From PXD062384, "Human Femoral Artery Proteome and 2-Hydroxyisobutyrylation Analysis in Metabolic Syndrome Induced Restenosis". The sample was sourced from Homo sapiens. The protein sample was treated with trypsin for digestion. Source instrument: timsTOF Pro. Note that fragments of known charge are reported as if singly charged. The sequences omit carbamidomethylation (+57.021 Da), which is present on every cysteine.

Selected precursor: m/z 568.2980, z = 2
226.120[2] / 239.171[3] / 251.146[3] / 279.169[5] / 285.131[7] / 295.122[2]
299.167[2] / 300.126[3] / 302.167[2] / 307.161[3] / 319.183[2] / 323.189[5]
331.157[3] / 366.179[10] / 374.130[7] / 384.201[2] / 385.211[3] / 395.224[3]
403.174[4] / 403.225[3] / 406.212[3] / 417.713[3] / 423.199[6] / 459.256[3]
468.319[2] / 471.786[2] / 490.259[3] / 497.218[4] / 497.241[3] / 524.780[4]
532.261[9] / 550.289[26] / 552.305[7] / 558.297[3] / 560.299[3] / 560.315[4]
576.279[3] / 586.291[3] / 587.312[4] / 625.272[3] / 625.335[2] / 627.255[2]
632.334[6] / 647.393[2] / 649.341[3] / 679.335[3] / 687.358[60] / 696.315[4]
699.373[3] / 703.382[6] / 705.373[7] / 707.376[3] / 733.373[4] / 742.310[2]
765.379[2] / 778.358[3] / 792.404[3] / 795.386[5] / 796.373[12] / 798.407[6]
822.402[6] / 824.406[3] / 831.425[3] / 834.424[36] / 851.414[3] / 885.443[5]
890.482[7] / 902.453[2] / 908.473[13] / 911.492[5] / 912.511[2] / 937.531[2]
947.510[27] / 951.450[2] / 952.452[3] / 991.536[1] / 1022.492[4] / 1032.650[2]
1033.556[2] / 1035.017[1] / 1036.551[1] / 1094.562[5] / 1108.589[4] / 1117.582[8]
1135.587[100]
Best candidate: STLFHFVER - 99%
Formula: C53H78N14O14; Calculated monoisotopic mass: 1134.5822 Da; Precursor mass error: -0.7 ppm; Intensity explained: 49%; Protein: Junctional cadherin 5-associated protein (JCAD, Q9P266); Taxon: Homo sapiens
Annotated peaks:
- 302.17: b3
- 384.20: int. HFV
- 385.21: y3-H2O
- 403.23: y3
- 417.71: y6++
- 524.78: y8++
- 550.29: y4
- 558.30: a5
- 586.29: b5
- 687.36: y5
- 733.37: b6
- 834.42: y6
- 947.51: y7
- 1135.59: precursor